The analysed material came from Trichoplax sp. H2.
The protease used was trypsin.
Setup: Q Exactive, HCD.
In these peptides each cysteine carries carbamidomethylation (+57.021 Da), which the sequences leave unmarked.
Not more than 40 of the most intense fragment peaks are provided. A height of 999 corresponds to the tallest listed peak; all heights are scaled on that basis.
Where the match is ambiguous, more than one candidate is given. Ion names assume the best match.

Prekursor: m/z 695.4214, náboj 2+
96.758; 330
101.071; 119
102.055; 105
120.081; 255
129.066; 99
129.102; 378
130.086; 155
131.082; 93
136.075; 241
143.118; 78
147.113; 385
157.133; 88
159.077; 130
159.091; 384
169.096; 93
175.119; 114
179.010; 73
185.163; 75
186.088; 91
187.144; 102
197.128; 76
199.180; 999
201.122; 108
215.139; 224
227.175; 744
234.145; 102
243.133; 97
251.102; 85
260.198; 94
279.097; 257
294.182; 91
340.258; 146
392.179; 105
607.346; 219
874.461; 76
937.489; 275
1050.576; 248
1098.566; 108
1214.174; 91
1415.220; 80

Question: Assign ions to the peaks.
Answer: 147.113 y1, 234.145 y2, 607.346 y5, 937.489 y8, 1050.576 y9, 227.175 b2, 340.258 b3, 129.102 y1-H2O, 130.086 y1-NH3, 199.180 a2, 187.144 int. IT-CO, 197.128 int. IT-H2O, 201.122 int. IS, 215.139 int. IT, 101.071 imm(Q), 136.075 imm(Y)

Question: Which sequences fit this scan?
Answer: IIIITQTPYISK
Chance of being right: 0.99
Alternatives: none

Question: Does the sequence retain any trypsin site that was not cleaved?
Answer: Count: 0.